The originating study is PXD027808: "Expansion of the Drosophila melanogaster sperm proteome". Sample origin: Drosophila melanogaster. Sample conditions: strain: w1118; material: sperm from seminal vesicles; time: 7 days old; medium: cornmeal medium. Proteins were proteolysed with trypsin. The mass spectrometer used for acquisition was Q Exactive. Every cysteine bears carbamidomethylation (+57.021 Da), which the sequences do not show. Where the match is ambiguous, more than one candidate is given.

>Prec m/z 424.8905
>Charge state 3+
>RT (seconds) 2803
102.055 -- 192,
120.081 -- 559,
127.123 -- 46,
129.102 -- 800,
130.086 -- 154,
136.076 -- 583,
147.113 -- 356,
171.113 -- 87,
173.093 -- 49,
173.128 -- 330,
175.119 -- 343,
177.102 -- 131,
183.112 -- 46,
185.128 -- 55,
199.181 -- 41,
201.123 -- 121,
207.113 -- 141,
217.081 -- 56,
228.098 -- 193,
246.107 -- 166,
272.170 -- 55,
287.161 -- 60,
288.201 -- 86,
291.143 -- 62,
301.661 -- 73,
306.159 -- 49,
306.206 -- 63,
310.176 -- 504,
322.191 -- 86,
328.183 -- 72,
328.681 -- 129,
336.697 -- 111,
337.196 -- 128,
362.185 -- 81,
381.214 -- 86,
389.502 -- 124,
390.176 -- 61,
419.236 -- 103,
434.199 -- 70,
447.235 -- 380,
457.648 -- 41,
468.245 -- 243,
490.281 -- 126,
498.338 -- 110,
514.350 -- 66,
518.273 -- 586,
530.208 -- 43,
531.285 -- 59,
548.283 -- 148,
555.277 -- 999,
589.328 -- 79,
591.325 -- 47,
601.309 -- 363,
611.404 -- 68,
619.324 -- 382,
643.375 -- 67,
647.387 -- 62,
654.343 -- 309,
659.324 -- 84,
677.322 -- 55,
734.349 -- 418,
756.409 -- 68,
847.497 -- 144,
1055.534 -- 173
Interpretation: KGGGFATVSSAYK, probability 99%
Modified residues: none
Chemical formula: C57H89N15O18
Calculated monoisotopic mass: 1271.6510 Da
Cleavages seen: 8 of 12
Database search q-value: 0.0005
Order not fixed by the main ion series: K1-F5
Assignments: 147.113 y1; 310.176 y2; 381.214 y3; 468.245 y4; 555.277 y5; 654.343 y6; 447.235 b5; 518.273 b6; 619.324 b7; 129.102 y1-18; 130.086 y1-17; 601.309 b7-18; 591.325 a7; 173.093 AT internal; 173.128 TV-28 internal; 183.112 TV-18 internal; 201.123 TV internal; 228.098 SSA-18 internal; 246.107 SSA internal; 120.081 F immonium; 136.076 Y immonium